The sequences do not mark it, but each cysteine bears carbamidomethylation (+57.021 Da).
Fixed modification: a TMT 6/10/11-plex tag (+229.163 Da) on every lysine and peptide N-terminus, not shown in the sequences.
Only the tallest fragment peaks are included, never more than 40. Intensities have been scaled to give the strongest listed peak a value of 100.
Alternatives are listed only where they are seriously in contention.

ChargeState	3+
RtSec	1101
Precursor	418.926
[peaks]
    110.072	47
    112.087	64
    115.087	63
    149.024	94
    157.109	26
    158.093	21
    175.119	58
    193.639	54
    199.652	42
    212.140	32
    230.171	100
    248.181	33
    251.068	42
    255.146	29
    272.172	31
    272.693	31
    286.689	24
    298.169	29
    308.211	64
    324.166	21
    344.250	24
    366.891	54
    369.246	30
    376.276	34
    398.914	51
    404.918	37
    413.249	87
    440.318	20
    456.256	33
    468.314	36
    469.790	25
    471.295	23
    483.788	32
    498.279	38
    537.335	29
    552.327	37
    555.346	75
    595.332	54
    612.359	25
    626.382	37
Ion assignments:
y1+ +R	175.12
y2+ +P	272.17
y5+ +PSR	612.36
b1++ +R	193.64
b3++ +VS	286.69
y1-H2O+	157.11
y1-NH3+	158.09
y2-NH3+	255.15
y4-NH3+	498.28
y5-NH3+	595.33
y5-NH3++	298.17
b2-NH3+	468.31
b3-NH3+	555.35
b4-NH3+	626.38
b7-NH3++	483.79
prec-NH3+++	413.25
immonium R-NH3	112.09
tag ion	230.17
Putative peptide: RVSAPSRPR, probability 99%
PTMs: only the fixed ones | Cleavages seen: 5 of 8 | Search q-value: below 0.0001 | Source protein: Smoothelin-like protein 1 (Smtnl1, Q99LM3) | Location: 299-307 | Species: Mus musculus | Precursor neutral mass: 1253.756 Da | Order taken from the database: V2-S3, P5-R7

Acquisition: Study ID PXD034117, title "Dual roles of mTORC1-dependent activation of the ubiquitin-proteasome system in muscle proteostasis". Source species: Mus musculus. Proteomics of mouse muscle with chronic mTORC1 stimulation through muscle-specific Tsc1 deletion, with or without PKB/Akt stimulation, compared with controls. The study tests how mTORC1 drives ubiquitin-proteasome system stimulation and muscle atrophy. Conditions of this sample: material: skeletal muscle. Digestion enzyme: trypsin. For these measurements the instrument was Q Exactive HF.